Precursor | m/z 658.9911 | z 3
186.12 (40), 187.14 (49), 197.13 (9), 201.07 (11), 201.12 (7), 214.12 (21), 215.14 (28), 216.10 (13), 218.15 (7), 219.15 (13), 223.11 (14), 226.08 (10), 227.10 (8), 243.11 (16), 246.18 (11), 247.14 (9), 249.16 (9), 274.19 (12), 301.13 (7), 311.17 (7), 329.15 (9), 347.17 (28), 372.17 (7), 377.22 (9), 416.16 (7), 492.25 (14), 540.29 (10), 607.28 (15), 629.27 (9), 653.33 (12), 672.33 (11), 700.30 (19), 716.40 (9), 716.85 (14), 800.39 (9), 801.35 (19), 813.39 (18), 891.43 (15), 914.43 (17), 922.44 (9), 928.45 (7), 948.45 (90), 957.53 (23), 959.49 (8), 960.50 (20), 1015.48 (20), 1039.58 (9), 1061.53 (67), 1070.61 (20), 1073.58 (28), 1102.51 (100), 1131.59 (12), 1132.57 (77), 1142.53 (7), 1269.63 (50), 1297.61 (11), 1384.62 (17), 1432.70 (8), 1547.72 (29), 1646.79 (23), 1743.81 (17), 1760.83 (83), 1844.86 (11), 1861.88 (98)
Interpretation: ITNVDYHALGGNLDDMVK (confidence 0.99)
Modified residues: none | Molecular formula: C85H135N23O29S | Calculated mass: 1973.9517 Da | Share of listed intensity explained: 61% | Backbone bonds with an ion: 14 of 17 | Source protein: Bud site selection protein 27 (BUD27, P43573) | Protein's organism: Saccharomyces cerevisiae | Precursor neutral mass: 1973.951 Da | Residues whose order the peaks leave open: G11-L13, V17-K18
Peak labels: 246.18: y2; 377.22: y3; 492.25: y4; 607.28: y5; 891.43: y8; 948.45: y9; 1061.53: y10; 1132.57: y11; 1269.63: y12; 1432.70: y13; 716.85: y13^2; 1547.72: y14; 1646.79: y15; 1760.83: y16; 1861.88: y17; 215.14: b2; 914.43: b8; 1743.81: y16-NH3; 1844.86: y17-NH3; 922.44: y17-H2O^2; 197.13: b2-H2O; 311.17: b3-H2O; 187.14: a2; 186.12: int NV-CO; 214.12: int NV; 216.10: int TN; 301.13: int YH; 329.15: int NVD; 372.17: int YHA; 416.16: int DYH

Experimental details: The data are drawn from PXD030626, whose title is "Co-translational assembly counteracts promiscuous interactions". Species sampled: Saccharomyces cerevisiae. Conditions of this sample: material: affinity pull-down eluate. The proteins were cleaved with trypsin. Data were collected on Orbitrap Fusion Lumos. Note that fragments of known charge are reported as if singly charged.